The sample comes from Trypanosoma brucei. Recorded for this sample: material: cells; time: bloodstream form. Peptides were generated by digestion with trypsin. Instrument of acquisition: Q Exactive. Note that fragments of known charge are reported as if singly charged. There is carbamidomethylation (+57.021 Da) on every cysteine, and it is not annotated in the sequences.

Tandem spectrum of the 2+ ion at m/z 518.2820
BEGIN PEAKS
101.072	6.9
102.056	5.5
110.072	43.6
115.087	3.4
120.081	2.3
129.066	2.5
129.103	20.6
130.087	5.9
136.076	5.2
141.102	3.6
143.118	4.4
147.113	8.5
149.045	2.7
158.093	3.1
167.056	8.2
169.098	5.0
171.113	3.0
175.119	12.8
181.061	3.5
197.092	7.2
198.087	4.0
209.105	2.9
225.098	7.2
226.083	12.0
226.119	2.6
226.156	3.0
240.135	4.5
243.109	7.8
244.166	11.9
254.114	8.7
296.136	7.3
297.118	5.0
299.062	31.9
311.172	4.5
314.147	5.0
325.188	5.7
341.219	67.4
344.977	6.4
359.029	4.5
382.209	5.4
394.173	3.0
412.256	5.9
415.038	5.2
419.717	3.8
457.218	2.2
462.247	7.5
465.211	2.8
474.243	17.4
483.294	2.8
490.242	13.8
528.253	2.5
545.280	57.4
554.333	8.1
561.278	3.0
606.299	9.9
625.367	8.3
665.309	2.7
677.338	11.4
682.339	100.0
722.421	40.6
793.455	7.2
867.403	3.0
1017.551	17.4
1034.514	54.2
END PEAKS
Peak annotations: y1 (147.113) | y2 (244.166) | y3 (341.219) | y4 (412.256) | y5 (483.294) | y6 (554.333) | y7 (625.367) | y8 (722.421) | y9 (793.455) | b2 (243.109) | b3 (314.147) | y1-H2O (129.103) | y1-NH3 (130.087) | y2-H2O (226.156) | b2-H2O (225.098) | b2-NH3 (226.083) | b3-H2O (296.136) | b3-NH3 (297.118) | b4-NH3 (394.173) | b5-NH3 (465.211) | b7-H2O (606.299) | b8-H2O (677.338) | a1 (101.072) | int. APA (240.135) | int. APAA (311.172) | int. PAAAA (382.209)
Best hit: QNAPAAAAPPK
Chance of being right: 0.99
Other possibilities: none found
Modified residues: none
Elemental formula: C45H74N14O14
Mass error: -1.4 ppm
Bonds covered: 9 of 10
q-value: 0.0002
Source protein: Dihydrolipoamide acetyltransferase component of pyruvate dehydrogenase complex (Tb11.01.3550, Q383B2)
Position in protein: 117-127
Measured neutral mass: 1034.549 Da
Stretches of unproven order: Q1-N2